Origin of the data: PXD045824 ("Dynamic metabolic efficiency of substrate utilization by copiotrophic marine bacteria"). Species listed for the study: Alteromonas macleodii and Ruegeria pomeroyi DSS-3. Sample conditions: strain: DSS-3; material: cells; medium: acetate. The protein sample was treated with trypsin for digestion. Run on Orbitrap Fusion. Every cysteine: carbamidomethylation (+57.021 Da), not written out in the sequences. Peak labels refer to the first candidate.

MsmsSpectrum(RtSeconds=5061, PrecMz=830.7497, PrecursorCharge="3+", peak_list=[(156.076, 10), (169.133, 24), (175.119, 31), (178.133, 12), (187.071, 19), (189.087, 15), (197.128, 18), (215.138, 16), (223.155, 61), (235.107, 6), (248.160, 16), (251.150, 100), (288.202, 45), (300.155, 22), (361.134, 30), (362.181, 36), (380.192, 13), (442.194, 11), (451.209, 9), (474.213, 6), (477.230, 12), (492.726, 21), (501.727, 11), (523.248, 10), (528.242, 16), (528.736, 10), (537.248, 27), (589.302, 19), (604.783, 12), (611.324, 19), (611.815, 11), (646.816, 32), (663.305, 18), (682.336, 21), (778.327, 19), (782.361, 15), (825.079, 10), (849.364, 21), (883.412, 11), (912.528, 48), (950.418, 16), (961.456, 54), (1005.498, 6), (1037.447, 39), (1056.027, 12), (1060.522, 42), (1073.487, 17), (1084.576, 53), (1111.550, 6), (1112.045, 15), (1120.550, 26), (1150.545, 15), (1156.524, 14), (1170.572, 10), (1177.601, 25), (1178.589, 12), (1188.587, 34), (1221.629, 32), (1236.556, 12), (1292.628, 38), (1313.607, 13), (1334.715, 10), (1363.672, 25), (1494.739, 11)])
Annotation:
- y1, 175.119
- a2, 223.155
- b2, 251.150
- b3-H2O, 362.181
- b3, 380.192
- y12²⁺, 611.324
- b7, 782.361
- prec-NH3³⁺, 825.079
- b8, 883.412
- y9, 912.528
- y19²⁺, 1005.498
- y20²⁺, 1056.027
- y11, 1084.576
- y21-H2O²⁺, 1111.550
- y21-NH3²⁺, 1112.045
- y21²⁺, 1120.550
- b10, 1156.524
- y12, 1221.629
- y13, 1334.715
- y14, 1494.739
Candidate: HLETSVDTICLHGDGPTAVQIAR (very high, 99%)
Modified residues: only the fixed ones; Monoisotopic mass: 2489.2333 Da; Intensity explained: 38%; Bonds covered: 11 of 22; Protein: 5-oxoprolinase subunit A (pxpA, Q5LMA4); Protein positions: 213-235; Observed mass: 2489.227 Da; Order taken from the database: H1-L2, S5-D7, G13-D14, G15-A22
Probably co-isolated: TSGDIQVEGSVEGDIR, charge 2, m/z 831.40; its peaks: b2 189.087, y2 288.202, b4 361.134, y9 961.456, y10 1060.522, y11 1188.587